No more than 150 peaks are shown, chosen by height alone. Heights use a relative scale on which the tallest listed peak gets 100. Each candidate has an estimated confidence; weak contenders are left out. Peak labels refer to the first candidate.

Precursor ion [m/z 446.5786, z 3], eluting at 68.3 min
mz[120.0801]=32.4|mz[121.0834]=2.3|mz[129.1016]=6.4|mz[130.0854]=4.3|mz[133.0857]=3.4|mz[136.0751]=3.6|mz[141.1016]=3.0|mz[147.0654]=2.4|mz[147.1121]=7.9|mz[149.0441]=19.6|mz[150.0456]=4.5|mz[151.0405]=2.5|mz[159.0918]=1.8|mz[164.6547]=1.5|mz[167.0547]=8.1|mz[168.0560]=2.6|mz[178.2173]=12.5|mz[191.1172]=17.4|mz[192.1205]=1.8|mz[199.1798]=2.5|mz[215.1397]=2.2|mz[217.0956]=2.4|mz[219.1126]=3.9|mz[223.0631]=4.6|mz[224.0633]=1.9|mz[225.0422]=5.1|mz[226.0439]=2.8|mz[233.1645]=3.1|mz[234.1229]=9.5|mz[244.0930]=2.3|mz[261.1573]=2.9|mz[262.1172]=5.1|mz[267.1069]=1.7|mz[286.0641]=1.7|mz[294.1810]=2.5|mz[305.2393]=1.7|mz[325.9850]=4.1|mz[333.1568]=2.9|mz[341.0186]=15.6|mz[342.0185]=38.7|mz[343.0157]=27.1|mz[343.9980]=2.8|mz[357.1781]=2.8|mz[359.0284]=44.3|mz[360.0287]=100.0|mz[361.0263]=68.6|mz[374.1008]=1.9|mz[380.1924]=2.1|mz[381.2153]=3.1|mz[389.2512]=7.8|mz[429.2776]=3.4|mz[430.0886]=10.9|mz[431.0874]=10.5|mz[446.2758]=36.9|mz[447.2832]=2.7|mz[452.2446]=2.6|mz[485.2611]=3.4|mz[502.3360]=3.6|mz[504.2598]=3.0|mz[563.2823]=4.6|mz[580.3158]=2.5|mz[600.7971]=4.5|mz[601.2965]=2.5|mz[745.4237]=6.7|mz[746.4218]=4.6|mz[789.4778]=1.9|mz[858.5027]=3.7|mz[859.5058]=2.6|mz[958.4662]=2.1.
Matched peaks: 120.0801 = Imm-F; 121.0834 = Imm-F 13C; 129.1016 = y1-H2O; 130.0854 = y1-NH3; 147.1121 = y1; 191.1172 = a2; 192.1205 = a2 13C; 219.1126 = b2; 333.1568 = b3; 389.2512 = y2; 502.3360 = y3; 745.4237 = y5; 746.4218 = y5 13C; 858.5027 = y6; 859.5058 = y6 13C
Possible identities:
#1 AFNFLNEIK(+114.04)K (confident)
Molecular formula: C62H96N16O17; Error: +0.0 ppm; Share of listed intensity explained: 17%; Backbone bonds with an ion: 7 of 9; Species: Homo sapiens; Observed mass: 1336.714 Da; Residues whose order the peaks leave open: A1-F2, N6-E7

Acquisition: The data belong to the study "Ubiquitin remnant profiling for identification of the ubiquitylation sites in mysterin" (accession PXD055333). Derived from Homo sapiens. Sample conditions: strain: HEK293T; material: cells; genotype: mysterin RZ finger mutant (H4509A) overexpression; extract: K-ε-GG ubiquitin remnant peptide enrichment. Digest: trypsin. MS2 spectra: HCD, acquired on Orbitrap Fusion Lumos.